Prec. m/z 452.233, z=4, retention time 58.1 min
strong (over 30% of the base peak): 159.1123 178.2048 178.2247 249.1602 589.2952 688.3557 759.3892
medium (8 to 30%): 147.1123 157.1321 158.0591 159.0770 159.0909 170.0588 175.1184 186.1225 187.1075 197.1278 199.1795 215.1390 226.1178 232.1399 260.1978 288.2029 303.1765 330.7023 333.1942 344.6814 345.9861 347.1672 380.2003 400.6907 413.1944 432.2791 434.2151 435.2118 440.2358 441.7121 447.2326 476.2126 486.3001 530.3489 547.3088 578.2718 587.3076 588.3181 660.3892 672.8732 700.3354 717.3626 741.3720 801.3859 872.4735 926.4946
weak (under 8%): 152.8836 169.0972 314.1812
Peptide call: WSPK(gg)GTYLATFHQR (secure)
Modifications: a diglycine remnant of ubiquitin on K4
Elemental formula: C83H120N24O22
Monoisotopic mass: 1804.9009 Da
Intensity explained: 22%
Bonds covered: 7 of 13
Observed mass: 1804.903 Da
Stretches of unproven order: W1-Y7
Assignments: 175.1184: y1 +R; 303.1765: y2 +Q; 440.2358: y3 +H; 587.3076: y4 +F; 688.3557: y5 +T; 344.6814: y5++; 759.3892: y6 +A; 380.2003: y6++; 872.4735: y7 +L; 741.3720: y6-H2O; 413.1944: internal FHQ; 159.0909: imm W

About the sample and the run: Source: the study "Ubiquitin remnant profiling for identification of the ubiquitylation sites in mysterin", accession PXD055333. The sample originates from Homo sapiens. Recorded for this sample: strain: HEK293T; material: cells; genotype: mysterin RING finger and ATPase mutant (H4014N/K2426A/K2775A) overexpression; extract: K-ε-GG ubiquitin remnant peptide enrichment. Enzymatic digestion was performed using trypsin. Instrument and fragmentation method: Orbitrap Fusion Lumos, HCD.